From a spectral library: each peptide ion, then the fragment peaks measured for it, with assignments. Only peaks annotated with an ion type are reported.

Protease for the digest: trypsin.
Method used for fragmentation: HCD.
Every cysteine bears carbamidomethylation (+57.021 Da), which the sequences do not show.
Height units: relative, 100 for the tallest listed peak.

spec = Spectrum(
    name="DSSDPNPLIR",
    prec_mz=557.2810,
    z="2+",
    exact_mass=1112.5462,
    x=[175.0719, 175.1194, 184.1073, 185.0564, 203.0667, 212.1032, 213.0864, 272.0883, 288.2023, 327.1311, 355.2232, 387.1122, 405.1215, 498.3402, 548.7733, 612.3873, 709.4373, 824.4653, 911.4970],
    abundance=[38, 20, 4, 12, 31, 18, 4, 13, 4, 4, 15, 4, 3, 33, 3, 11, 100, 11, 11],
    ion=["a2", "y1", "int. PN-28", "b2-18", "b2", "int. PN", "int. DP", "b3-18", "y2", "int. DPN", "y6^2+", "b4-18", "b4", "y4", "prec-17^2+", "y5", "y6", "y7", "y8"]
)
Match confidence: 0.99

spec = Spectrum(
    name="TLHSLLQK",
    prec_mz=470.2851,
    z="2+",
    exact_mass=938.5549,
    x=[101.0713, 101.1078, 110.0715, 129.1026, 130.0866, 147.1131, 187.1444, 201.1248, 215.1392, 225.0987, 251.1523, 257.1616, 258.1455, 275.1719, 338.1823, 352.1968, 354.2145, 354.7083, 363.2190, 388.2567, 419.7614, 421.2180, 439.2300, 451.2668, 534.3040, 552.3184, 588.3662, 725.4333],
    abundance=[19, 5, 100, 81, 47, 81, 73, 6, 9, 38, 15, 7, 13, 6, 9, 12, 15, 7, 67, 5, 10, 7, 7, 11, 12, 8, 25, 35],
    ion=["Q immonium", "K immonium", "H immonium", "y1-18", "y1-17", "y1", "a2", "int. SL", "b2", "int. HS", "int. LH", "y2-18", "y2-17", "y2", "int. LHS", "b3", "y6-18^2+", "y6-17^2+", "y6^2+", "y3", "y7^2+", "b4-18", "b4", "int. LHSL", "b5-18", "b5", "y5", "y6"]
)
Match confidence: 0.99

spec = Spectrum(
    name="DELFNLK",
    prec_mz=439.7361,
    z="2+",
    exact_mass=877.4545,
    x=[102.0552, 120.0810, 129.1024, 130.0866, 147.1131, 200.1400, 217.0821, 227.0667, 228.1353, 242.1867, 245.0770, 260.1976, 261.1602, 262.1189, 357.2153, 358.1624, 374.2402, 375.2004, 488.2867, 504.2876, 521.3091, 617.3667, 634.3938, 745.4301],
    abundance=[18, 27, 20, 16, 32, 10, 100, 2, 5, 5, 52, 34, 12, 23, 12, 3, 27, 28, 4, 7, 59, 2, 52, 3],
    ion=["E immonium", "F immonium", "y1-18", "y1-17", "y1", "int. NL-28", "a2", "b2-18", "int. NL", "y2-18", "b2", "y2", "y4^2+", "int. FN", "y3-17", "b3", "y3", "int. LFN", "int. LFNL", "y4-17", "y4", "y5-17", "y5", "y6-18"]
)
Match confidence: 0.98

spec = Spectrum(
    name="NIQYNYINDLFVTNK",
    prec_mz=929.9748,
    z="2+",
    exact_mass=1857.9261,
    x=[200.1400, 228.1349, 261.1574, 264.1349, 292.1299, 343.1633, 356.1947, 362.2041, 461.2720, 490.2312, 608.3456, 721.4348, 807.4075, 836.4506, 950.4997, 1063.5785, 1226.6438, 1340.6858, 1503.7473, 1614.7738, 1631.8163],
    abundance=[100, 42, 16, 10, 8, 8, 41, 36, 24, 12, 23, 15, 7, 11, 35, 21, 16, 23, 23, 10, 9],
    ion=["a2", "b2", "y2", "int. QY-28", "int. QY", "int. IND", "b3", "y3", "y4", "int. NDLF", "y5", "y6", "y13-18^2+", "y7", "y8", "y9", "y10", "y11", "y12", "y13-17", "y13"]
)
Match confidence: 0.99